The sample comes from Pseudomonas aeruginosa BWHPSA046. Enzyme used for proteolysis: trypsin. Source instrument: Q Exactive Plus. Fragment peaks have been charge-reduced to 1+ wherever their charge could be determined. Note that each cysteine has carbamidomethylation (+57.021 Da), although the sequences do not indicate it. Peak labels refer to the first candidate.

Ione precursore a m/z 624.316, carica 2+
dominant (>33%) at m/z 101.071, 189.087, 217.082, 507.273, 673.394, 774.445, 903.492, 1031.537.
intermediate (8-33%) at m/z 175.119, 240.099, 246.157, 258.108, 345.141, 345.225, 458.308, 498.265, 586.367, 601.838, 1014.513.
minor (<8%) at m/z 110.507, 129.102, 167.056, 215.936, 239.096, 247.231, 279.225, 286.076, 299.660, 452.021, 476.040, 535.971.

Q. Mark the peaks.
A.
  175.119 y(1)
  246.157 y(2)
  345.225 y(3)
  458.308 y(4)
  586.367 y(5)
  673.394 y(6)
  774.445 y(7)
  903.492 y(8)
  217.082 b(2)
  345.141 b(3)
  507.273 y(9)-H2O 2+
  189.087 a(2)
  240.099 EQ-H2O internal
  258.108 EQ internal
  101.071 immonium Q

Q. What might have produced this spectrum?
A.
1. SEQETSQLVAR 99%

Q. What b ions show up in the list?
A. b2 and b3.

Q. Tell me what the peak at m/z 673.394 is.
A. The annotation at m/z 673.394 is y(6), which stands for the last 6 residues (SQLVAR), charge 1+.

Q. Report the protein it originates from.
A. Type III pantothenate kinase (coaX, Q9HWC1), residues 57 to 67.